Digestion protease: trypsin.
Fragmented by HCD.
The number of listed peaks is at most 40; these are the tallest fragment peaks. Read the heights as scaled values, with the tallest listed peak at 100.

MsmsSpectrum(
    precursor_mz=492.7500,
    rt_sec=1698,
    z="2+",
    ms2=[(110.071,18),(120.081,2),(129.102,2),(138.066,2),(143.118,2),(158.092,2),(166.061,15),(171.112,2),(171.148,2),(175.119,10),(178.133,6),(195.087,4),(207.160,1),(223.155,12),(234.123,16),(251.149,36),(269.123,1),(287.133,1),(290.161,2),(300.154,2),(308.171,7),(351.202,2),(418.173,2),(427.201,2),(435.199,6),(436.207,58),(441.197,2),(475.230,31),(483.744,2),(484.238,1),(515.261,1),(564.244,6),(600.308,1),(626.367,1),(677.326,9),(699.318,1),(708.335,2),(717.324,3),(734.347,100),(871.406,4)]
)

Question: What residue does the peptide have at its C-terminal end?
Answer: Arginine, i.e. R.

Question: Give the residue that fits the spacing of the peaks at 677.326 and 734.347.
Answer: With a residue mass of 57.021, glycine (G) matches the gap of 57.021.

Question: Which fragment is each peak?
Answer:
ion	m/z
y1	175.12
y3	435.20
y4	564.24
y5	677.33
y6	734.35
y7	871.41
y7++	436.21
b2	251.15
b3	308.17
y1-NH3	158.09
y2-NH3	287.13
y3-NH3	418.17
y6-NH3	717.32
y7-H2O++	427.20
b3-H2O	290.16
a2	223.16
prec-H2O++	483.74
prec-NH3++	484.24
internal GL-CO	143.12
internal GL	171.11
internal HG	195.09
internal GLE	300.15
imm H	110.07

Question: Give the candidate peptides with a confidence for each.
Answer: LHGLEMER, high, 99%